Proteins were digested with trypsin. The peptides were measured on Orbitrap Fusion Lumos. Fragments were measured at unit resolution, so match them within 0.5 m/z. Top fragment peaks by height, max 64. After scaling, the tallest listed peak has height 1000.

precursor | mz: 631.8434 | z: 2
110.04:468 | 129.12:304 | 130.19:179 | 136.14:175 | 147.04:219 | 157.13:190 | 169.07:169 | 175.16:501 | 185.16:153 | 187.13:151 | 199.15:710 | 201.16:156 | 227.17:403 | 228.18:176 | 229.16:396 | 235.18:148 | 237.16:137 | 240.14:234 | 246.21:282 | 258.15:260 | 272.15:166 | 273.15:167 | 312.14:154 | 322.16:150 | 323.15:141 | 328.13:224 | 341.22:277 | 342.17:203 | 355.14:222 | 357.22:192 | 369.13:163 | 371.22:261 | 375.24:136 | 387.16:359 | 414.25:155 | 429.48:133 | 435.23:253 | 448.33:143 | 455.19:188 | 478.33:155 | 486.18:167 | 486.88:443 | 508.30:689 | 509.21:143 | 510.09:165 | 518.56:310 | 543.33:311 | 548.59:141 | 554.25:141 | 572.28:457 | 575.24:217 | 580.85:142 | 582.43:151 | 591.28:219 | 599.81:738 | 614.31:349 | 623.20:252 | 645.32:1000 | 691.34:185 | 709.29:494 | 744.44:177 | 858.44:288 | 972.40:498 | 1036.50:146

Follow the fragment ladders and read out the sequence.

A precursor at m/z 631.8434 with charge 2+ means a neutral mass of 1261.672 Da.

y series | from C-terminus | start H2O + H+ (19.018):
y1 175.16: +156.14 = R
y2 322.16: +147.00 = a gap consistent with F, or M(+15.99)
y3 435.23: +113.07 = L/I
y4 572.28: +137.05 = H
y5 709.29: +137.01 = H
y? 1036.50: +327.21 = residues not identified by this step
How far from the last y ion to MH+? 226.18 = a gap that fits E + P, or L/I + L/I (order open)

b series read N-terminus first; origin at a proton (1.007):
b2 227.17: +226.16 = a gap that fits E + P, or L/I + L/I (order open)
b3 341.22: +114.05 = N
b4 455.19: +113.97 = N
b6 691.34: +236.15 = a gap that fits H + V (order open)

Given the precursor mass, the b ion at 455.19 and the y ion at 709.29 break bonds that are 99.21 apart: V

Result: <gap 226.16>NNVHHL<gap 147.00>R, incomplete where a mass is shown. I and L are not distinguished.

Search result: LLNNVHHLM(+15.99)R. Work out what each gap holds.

226.16 = LL (calculated 226.168)
147.00 = M(+15.99) (calculated 147.035)
Whole peptide: calculated 1261.671 Da, measured 1261.672.

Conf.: 99%
Peak assignments:
| m/z | ion |
|---|---|
| 110.04 | imm H |
| 157.13 | y1-H2O |
| 175.16 | y1 |
| 199.15 | a2 |
| 227.17 | b2 |
| 322.16 | y2 |
| 341.22 | b3 |
| 355.14 | y5++ |
| 435.23 | y3 |
| 455.19 | b4 |
| 554.25 | b5 or y4-H2O |
| 572.28 | y4 |
| 691.34 | b6 |
| 709.29 | y5 |
| 1036.50 | y8 |